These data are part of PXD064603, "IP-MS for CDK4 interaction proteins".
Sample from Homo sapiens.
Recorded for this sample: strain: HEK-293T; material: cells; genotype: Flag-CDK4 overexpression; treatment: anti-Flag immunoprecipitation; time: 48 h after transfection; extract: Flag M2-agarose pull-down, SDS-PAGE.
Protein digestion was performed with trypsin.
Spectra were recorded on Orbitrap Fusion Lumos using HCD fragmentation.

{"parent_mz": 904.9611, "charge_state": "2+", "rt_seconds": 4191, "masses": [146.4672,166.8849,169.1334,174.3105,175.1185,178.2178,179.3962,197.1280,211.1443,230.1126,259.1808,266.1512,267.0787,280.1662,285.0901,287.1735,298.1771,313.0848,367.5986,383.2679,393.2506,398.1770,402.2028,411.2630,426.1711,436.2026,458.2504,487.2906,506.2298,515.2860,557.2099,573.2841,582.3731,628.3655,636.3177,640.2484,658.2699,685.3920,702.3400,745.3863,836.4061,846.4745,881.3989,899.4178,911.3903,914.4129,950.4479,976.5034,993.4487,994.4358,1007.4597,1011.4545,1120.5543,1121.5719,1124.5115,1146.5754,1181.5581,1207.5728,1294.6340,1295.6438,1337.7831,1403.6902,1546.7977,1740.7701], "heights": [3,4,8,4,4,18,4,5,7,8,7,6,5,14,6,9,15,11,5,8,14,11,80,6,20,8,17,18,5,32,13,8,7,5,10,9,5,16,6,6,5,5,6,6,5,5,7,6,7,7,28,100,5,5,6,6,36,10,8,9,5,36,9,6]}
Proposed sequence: (+26)-IFDLIGLPPEDDWPR, probability 90%
PTMs: an acetaldehyde adduct on the N-terminus; Calculated mass: 1807.9145 Da; Mass error: -3.8 ppm; Explained intensity: 48%; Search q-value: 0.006; Source protein: Cyclin-dependent kinase 4 (CDK4, P11802); Residues the ladder does not order: I1-F2, P8-D11, W13-P14
Ions assigned:
ion	m/z
y1	175.1185
internal LP	211.1443
a2	259.1808
b2	287.1735
b3	402.2028
y3	458.2504
a4	487.2906
y8++	506.2298
b4	515.2860
y4	573.2841
b5	628.3655
b6	685.3920
y8-H2O	993.4487
y8-NH3	994.4358
y8	1011.4545
y10	1181.5581
y11	1294.6340
y11 iso1	1295.6438